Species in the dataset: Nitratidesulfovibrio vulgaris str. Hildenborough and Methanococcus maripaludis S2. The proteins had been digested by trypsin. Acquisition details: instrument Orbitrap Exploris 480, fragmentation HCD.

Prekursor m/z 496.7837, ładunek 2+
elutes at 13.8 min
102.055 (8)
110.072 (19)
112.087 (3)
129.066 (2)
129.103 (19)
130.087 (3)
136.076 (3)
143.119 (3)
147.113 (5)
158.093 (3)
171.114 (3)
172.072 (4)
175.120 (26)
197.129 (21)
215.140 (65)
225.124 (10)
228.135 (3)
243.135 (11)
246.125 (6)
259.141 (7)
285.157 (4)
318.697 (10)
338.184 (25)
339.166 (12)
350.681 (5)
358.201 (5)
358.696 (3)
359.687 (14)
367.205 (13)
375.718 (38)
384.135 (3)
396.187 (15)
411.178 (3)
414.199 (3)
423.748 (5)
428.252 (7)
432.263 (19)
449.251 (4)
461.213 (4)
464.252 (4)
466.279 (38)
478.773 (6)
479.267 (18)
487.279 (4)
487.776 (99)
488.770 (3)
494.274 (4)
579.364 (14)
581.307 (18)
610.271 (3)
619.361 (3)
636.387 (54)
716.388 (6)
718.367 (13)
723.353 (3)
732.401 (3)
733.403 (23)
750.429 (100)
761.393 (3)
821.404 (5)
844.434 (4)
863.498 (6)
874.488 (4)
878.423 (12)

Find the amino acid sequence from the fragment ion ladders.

The neutral mass calculated from the precursor m/z 496.7837 and charge 2+ is 991.553 Da.

The y series goes from the C-terminus, and its starting value is water plus a proton (19.018):
y1 175.120: +156.102 = R
y2 338.184: +163.064 = Y
y3 466.279: +128.095 = K
y4 579.364: +113.085 = L/I
y5 636.387: +57.023 = G
y6 750.429: +114.042 = N
Gap from the last y ion to MH+: 242.13 = a gap (could be E + L/I, or K + N, in either order)

b series | from N-terminus | start H+ (1.007):
b2 243.135: +242.128 = a gap (could be E + L/I, or K + N, in either order)
b4 414.199: +171.064 = a gap (could be G + N, in either order)

What the steps support is [242.128]NGLKYR; they leave the rest open. L is written for L/I.

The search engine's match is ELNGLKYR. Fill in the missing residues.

- EL: calculated 242.127, observed 242.128
Calculated mass 991.545 Da; observed 991.553 Da.

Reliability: almost certain
Peak assignments:
102.055,a1+
112.087,imm R-NH3
136.076,imm Y
143.119,GL-CO internal
158.093,y1-NH3+
171.114,GL internal
172.072,NG internal
175.120,y1+
215.140,a2+
225.124,b2-H2O+
228.135,LN internal
243.135,b2+
285.157,LNG internal
318.697,y5++
338.184,y2+
339.166,b3-H2O+
367.205,y6-NH3++
375.718,y6++
396.187,b4-H2O+
414.199,b4+
423.748,y7-NH3++
432.263,y7++
449.251,y3-NH3+
466.279,y3+
487.776,parent-H2O++
579.364,y4+
619.361,y5-NH3+
636.387,y5+
733.403,y6-NH3+
750.429,y6+
Another precursor seems to contribute: SWHSATFR (2+, m/z 496.24): b3+ 411.178, y4+ 494.274, y5+ 581.307, y6+ 718.367